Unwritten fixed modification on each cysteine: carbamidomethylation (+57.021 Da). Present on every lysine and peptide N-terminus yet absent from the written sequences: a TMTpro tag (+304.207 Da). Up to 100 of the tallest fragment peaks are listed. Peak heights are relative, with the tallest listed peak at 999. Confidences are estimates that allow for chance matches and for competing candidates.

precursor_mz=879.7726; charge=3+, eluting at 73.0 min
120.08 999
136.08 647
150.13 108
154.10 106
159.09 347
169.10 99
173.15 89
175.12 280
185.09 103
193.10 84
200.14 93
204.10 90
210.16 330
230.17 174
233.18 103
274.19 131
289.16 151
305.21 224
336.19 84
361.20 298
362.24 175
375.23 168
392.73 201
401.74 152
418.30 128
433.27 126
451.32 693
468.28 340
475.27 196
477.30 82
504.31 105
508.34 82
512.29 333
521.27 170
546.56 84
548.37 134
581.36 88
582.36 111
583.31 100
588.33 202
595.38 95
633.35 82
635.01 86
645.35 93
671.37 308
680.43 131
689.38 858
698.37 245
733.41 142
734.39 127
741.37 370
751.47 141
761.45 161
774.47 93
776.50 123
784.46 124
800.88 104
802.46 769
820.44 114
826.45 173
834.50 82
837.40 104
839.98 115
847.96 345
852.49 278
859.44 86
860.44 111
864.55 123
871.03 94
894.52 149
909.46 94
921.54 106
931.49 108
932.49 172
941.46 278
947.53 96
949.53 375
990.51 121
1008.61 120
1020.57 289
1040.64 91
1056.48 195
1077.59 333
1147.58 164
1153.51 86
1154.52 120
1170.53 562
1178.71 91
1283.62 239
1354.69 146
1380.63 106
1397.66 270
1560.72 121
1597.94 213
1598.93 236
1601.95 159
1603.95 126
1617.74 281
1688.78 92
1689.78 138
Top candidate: GPETLFAGYNLNDNEWHTVR
Chance of being right: 99%
Modified residues: only the fixed ones | Monoisotopic mass: 2636.2944 Da | Precursor mass error: +0.6 ppm | Explained intensity: 49% | Cleavages seen: 17 of 19 | Species: Mus musculus
Peaks accounted for:
  120.08 immonium F
  689.38 b4
  802.46 b5
  136.08 immonium Y
  1170.53 y9
  949.53 b6
  159.09 immonium W
  1077.59 b8
  512.29 y4
  671.37 b4-H2O
  1020.57 b7
  1617.74 y13
  175.12 y1
  941.46 y7
  1397.66 y11
  698.37 y5
  1283.62 y10
  305.21 cleaved tag
  588.33 b3
  1056.48 y8
  362.24 b1
  375.23 y3
  1354.69 b10
  1689.78 y14 M+1
  274.19 y2
  784.46 b5-H2O
  1560.72 y12
  1154.52 y9-NH3 M+1
  1380.63 y11-NH3
  774.47 a5
  1688.78 y14
  1153.51 y9-NH3

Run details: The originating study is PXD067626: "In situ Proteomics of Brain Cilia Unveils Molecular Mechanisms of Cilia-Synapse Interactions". Derived from Mus musculus. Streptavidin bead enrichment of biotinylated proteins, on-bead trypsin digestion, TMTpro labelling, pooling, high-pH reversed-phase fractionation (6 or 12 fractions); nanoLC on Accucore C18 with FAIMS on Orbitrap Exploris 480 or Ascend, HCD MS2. Conditions of this sample: extract: streptavidin-enriched biotinylated proteins; fraction: fraction 8. Enzyme used for proteolysis: trypsin. MS2 fragmentation method: HCD.